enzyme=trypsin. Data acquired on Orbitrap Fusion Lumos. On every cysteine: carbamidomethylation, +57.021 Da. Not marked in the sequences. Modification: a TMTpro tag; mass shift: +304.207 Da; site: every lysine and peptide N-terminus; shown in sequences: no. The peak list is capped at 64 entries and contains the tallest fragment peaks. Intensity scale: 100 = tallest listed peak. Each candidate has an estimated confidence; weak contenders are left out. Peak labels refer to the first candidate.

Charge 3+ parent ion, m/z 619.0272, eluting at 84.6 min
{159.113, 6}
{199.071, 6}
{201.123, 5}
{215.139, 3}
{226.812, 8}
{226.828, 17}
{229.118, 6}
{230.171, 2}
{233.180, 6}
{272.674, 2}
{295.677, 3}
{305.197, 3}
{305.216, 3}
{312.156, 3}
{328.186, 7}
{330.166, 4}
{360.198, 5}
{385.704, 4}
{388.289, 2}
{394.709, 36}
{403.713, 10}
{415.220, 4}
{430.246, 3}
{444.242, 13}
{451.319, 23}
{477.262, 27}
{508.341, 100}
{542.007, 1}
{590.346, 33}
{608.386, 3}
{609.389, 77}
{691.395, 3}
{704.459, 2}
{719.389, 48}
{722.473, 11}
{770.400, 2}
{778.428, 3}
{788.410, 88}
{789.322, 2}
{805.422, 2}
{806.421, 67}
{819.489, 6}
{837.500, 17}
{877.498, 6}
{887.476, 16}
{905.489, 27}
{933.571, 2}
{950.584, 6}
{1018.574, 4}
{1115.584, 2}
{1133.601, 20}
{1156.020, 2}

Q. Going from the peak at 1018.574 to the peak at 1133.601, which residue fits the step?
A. Gap 115.027: aspartate (D), residue mass 115.027.

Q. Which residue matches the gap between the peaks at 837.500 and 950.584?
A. The distance between the peaks is 113.084, which fits the residue mass of leucine or isoleucine (L/I), 113.084.

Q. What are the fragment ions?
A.
ion	m/z
y1 +K	451.319
y2 +G	508.341
y3 +T	609.389
y3++	305.197
y4 +L	722.473
y5 +D	837.500
y6 +L	950.584
b2 +GD	477.262
b3 +L	590.346
b4 +E	719.389
b5 +S	806.421
b6 +V	905.489
b7 +L	1018.574
b8 +D	1133.601
y4-H2O	704.459
y5-H2O	819.489
b5-H2O	788.410
b6-H2O	887.476
b8-H2O	1115.584
a4	691.395
a5	778.428
a6	877.498
int DL-CO	201.123
int LT	215.139
int DL	229.118
int LES-H2O	312.156
int VLD	328.186
int LES	330.166
int SVLD	415.220
whole tag	305.216

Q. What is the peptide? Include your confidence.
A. GDLESVLDLTGK
Chance of being right: 99%
Also possible: n/a

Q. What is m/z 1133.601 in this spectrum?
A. mz=1133.601; ion=b8; description=the first 8 residues (GDLESVLD), charge 1+

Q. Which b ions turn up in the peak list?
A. b2, b3, b4, b5, b6, b7 and b8.